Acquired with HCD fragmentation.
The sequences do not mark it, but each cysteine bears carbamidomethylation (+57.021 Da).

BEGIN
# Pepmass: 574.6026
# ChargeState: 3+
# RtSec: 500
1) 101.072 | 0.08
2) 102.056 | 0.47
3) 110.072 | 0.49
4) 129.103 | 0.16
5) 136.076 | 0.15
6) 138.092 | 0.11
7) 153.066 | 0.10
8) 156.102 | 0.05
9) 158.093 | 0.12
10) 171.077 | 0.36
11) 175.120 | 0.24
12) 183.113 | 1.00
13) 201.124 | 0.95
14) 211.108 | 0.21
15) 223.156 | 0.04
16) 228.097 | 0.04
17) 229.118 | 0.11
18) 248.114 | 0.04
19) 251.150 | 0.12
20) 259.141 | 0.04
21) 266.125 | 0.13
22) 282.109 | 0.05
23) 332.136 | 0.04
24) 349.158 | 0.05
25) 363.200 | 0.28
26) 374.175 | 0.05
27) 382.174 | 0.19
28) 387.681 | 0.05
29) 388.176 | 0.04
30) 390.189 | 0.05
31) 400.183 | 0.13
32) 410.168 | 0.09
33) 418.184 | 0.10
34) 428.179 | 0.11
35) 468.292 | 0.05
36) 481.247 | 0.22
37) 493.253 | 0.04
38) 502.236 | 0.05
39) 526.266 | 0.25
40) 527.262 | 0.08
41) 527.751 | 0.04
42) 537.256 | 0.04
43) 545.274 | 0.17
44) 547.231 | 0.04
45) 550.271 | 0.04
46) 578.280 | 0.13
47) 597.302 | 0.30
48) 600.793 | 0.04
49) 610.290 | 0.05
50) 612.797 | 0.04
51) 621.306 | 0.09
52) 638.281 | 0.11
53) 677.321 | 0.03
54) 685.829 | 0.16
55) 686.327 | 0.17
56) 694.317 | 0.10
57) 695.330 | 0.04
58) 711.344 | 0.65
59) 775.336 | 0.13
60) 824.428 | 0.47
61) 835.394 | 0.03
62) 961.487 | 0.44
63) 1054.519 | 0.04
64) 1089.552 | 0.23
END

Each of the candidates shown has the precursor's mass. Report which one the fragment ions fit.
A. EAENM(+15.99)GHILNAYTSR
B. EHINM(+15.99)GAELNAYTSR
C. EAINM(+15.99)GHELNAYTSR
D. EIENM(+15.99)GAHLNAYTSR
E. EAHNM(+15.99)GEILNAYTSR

The answer is EIENM(+15.99)GAHLNAYTSR, option D.

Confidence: secure
Annotation: a1 at 102.06, imm H at 110.07, imm Y at 136.08, y1-NH3 at 158.09, y1 at 175.12, HL-CO internal at 223.16, HL internal at 251.15, GAH internal at 266.13, y3 at 363.20, y8++ at 481.25, y4 at 526.27, y10++ at 545.27, y5 at 597.30, y6-NH3 at 694.32, y6 at 711.34, y7 at 824.43, y8 at 961.49, y10 at 1089.55